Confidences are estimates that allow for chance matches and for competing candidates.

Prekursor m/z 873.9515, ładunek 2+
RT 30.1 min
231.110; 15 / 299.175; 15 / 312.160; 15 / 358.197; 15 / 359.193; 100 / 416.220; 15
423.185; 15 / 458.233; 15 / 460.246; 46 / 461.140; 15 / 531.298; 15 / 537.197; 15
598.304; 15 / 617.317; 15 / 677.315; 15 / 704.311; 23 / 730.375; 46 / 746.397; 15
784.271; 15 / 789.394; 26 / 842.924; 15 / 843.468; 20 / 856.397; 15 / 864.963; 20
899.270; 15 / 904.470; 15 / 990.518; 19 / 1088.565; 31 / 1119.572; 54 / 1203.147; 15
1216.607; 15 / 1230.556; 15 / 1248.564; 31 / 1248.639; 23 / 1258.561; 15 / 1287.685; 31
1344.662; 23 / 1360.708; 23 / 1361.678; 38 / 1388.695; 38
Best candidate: IGQSLEEFLAQATPDK, probability 0.99
Modifications: none; Chemical formula: C77H123N19O27; Monoisotopic mass: 1745.8836 Da; Precursor error: +2.8 ppm; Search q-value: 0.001; Measured neutral mass: 1745.888 Da
Fragment ions:
231.110; 15 "none" / 299.175; 15 "b3" / 312.160; 15 "none" / 358.197; 15 "none" / 359.193; 100 "y3" / 416.220; 15 "none"
423.185; 15 "none" / 458.233; 15 "int(QSLE)" / 460.246; 46 "y4" / 461.140; 15 "none" / 531.298; 15 "y5" / 537.197; 15 "none"
598.304; 15 "none" / 617.317; 15 "none" / 677.315; 15 "none" / 704.311; 23 "none" / 730.375; 46 "y7" / 746.397; 15 "none"
784.271; 15 "none" / 789.394; 26 "none" / 842.924; 15 "none" / 843.468; 20 "y8" / 856.397; 15 "none" / 864.963; 20 "prec-H2O^2"
899.270; 15 "none" / 904.470; 15 "b8" / 990.518; 19 "y9" / 1088.565; 31 "b10" / 1119.572; 54 "y10" / 1203.147; 15 "none"
1216.607; 15 "b11" / 1230.556; 15 "y11-H2O" / 1248.564; 31 "none" / 1248.639; 23 "y11" / 1258.561; 15 "none" / 1287.685; 31 "b12"
1344.662; 23 "y12-NH3" / 1360.708; 23 "a13" / 1361.678; 38 "y12" / 1388.695; 38 "b13"

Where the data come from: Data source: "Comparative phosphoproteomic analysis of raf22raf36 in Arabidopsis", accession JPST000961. Species: Arabidopsis thaliana. Proteolytic enzyme: trypsin. Mass spectrometer used: TripleTOF 5600.